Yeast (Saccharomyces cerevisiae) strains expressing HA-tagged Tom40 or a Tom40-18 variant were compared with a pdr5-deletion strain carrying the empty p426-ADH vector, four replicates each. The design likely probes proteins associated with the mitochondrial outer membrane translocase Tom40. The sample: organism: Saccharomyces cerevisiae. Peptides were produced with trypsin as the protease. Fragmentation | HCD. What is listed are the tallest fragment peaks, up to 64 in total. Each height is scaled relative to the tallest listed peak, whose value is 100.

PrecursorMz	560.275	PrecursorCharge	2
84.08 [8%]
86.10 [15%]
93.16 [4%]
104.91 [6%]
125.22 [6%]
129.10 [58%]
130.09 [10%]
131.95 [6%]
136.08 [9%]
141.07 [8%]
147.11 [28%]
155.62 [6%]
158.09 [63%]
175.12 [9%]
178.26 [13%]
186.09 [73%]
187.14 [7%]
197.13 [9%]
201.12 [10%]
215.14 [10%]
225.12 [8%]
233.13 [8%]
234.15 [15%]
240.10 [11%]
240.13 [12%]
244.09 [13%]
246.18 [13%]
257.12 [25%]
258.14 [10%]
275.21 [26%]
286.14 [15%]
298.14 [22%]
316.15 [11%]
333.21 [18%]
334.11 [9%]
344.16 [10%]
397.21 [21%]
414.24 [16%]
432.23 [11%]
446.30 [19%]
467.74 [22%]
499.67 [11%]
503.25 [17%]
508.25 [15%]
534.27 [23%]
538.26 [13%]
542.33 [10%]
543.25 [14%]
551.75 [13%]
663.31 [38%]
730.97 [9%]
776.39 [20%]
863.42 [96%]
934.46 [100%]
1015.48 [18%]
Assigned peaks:
84.08,Imm-K-17
86.10,Imm-L/I
129.10,y1-18
130.09,y1-17
136.08,Imm-Y
147.11,y1
158.09,a2
186.09,b2
201.12,int(SI)
234.15,y2
240.10,b3-17
257.12,b3
344.16,b4
397.21,y3
467.74,y8^2
503.25,y9^2
534.27,y4
663.31,y5
776.39,y6
863.42,y7
934.46,y8
ID: NAASIEHYSK
Match probability: 99%
Other possibilities: n/a
Monoisotopic mass: 1118.5356 Da
Cleavages seen: 9 of 9
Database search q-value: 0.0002
Precursor neutral mass: 1118.535 Da